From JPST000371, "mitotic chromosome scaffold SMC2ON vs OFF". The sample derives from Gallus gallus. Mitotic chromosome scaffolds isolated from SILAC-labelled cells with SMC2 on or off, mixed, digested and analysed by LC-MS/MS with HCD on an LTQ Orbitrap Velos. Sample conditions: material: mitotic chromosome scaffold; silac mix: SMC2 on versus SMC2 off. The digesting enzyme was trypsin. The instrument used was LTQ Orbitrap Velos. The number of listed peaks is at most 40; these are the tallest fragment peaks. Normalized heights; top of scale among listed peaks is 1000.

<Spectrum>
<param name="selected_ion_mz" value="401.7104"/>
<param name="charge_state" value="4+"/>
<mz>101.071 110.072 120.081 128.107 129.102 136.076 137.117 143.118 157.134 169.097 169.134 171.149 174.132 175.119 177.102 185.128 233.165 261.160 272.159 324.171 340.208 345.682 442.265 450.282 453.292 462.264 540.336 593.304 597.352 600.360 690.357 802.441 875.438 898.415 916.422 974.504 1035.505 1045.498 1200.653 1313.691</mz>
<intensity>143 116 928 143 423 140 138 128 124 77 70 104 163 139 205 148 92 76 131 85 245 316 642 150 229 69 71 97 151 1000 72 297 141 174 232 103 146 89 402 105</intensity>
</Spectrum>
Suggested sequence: EK[Label:13C(6)15N(2)]SHPVDDFVGLSR[Label:13C(6)15N(4)]
Estimated probability: 75%
Other possibilities: none close
Observed mass: 1602.812 Da
Ion assignments: 110.07 -> imm H, 120.08 -> imm F, 177.10 -> b3^2, 185.13 -> y1, 272.16 -> y2, 442.27 -> y4, 898.42 -> b8-H2O, 916.42 -> b8, 1045.50 -> b9-H2O